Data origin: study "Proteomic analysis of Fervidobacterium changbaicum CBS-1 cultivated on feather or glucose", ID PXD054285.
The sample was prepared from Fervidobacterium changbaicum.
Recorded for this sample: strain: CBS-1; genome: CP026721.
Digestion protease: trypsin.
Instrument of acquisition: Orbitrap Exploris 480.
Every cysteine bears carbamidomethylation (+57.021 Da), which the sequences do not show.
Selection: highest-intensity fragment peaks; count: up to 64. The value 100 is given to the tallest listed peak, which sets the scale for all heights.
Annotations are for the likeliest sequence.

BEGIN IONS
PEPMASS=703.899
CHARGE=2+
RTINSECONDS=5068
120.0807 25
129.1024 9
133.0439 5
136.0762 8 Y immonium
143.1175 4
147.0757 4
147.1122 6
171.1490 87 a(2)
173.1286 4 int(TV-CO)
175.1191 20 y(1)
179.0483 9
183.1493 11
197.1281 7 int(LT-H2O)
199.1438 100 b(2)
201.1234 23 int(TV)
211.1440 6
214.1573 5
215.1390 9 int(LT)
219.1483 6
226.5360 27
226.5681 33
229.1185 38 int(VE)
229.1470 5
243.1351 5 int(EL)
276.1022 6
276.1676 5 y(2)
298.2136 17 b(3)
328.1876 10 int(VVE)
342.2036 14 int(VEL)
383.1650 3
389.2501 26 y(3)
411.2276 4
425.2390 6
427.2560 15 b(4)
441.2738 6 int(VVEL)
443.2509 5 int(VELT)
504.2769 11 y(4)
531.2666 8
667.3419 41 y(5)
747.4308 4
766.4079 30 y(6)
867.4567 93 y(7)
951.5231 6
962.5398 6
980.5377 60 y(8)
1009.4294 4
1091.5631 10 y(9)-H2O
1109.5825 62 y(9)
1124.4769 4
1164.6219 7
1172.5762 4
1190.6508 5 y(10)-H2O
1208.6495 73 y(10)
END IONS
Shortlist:
1. VVVELTVYDLTR (prob. 99%)
Matched intensity: 78%
Cleavages seen: 10 of 11
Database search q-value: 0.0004
Protein's organism: Fervidobacterium changbaicum
Measured neutral mass: 1405.783 Da
Order not shown by the fragments: none